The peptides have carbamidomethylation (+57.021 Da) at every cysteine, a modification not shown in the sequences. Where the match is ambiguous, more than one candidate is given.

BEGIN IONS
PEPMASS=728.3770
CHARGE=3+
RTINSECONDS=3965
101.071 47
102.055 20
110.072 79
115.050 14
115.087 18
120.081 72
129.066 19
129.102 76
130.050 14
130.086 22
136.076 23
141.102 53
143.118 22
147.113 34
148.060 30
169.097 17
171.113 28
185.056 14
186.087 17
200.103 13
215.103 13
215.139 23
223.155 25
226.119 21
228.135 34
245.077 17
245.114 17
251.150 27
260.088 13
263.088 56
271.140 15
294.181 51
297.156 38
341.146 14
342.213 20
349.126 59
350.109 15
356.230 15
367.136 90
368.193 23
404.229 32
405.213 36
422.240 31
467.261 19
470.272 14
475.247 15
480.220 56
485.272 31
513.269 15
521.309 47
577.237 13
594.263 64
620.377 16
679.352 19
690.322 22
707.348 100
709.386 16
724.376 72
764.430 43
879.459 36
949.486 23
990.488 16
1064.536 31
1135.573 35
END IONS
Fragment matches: 101.07 [imm(Q)], 110.07 [imm(H)], 120.08 [imm(F)], 129.10 [y1-H2O], 130.09 [y1-NH3], 147.11 [y1], 228.14 [internal-VAG], 260.09 [internal-DGS], 294.18 [y2], 356.23 [internal-NLK], 367.14 [internal-N[+0.9840]NH], 404.23 [y3-H2O], 405.21 [y3-NH3], 422.24 [y3], 475.25 [b8++], 480.22 [internal-N[+0.9840]NHI], 521.31 [y4], 577.24 [b5-NH3], 594.26 [b5], 620.38 [y5], 764.43 [y7], 879.46 [y8], 949.49 [b8], 990.49 [y9-NH3], 1064.54 [y10], 1135.57 [y11]
Ranking:
1) NN[+0.9840]NHINLKVAGQDGSVVQFK (0.40)
2) NNN[+0.9840]HINLKVAGQDGSVVQFK (0.40)
3) N[+0.9840]NNHINLKVAGQDGSVVQFK (0.10)
The site of the modification is ambiguous.
Source protein: Small ubiquitin-related modifier 4 (SUMO4, Q6EEV6)
Residues: 14-33

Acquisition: Sample from Homo sapiens. The sample: material: cells; method: Q Exactive LC-MS/MS. Frag. method: HCD.